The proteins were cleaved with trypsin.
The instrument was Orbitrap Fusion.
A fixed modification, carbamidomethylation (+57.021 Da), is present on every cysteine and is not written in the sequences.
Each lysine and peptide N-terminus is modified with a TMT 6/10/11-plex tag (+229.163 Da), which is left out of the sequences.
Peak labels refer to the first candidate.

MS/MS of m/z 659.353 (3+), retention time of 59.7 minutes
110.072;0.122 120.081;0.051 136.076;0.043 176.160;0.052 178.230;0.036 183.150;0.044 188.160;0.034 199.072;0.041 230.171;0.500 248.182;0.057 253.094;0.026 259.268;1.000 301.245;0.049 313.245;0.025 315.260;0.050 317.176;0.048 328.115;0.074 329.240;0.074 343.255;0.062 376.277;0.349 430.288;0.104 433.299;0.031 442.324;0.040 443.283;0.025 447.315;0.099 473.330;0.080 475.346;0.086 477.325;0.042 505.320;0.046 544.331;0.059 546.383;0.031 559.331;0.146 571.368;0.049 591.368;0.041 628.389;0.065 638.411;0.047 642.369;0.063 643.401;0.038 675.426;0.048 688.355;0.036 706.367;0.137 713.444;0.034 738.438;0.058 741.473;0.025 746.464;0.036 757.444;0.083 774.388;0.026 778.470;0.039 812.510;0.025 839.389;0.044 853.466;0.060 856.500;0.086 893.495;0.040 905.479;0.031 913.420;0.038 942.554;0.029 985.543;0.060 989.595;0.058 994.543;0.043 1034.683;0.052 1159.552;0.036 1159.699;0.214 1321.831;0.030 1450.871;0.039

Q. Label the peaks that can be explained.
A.
376.28 y1 +K
447.32 y2 +A
546.38 y3 +V
675.43 y4 +E
905.48 y6 +DD
443.28 b2 +NV
544.33 b3 +T
643.40 b4 +V
757.44 b5 +N
430.29 y2-NH3
230.17 whole tag

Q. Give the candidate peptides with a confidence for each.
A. NVTVNWQDDEVAK - fairly high
Probable co-eluting peptide: LSPTIDEHDFNTK (3+), giving y2 477.33, y3 591.37, b4 628.39, y4 738.44, b5 741.47, y5 853.47, b6 856.50, b7 985.54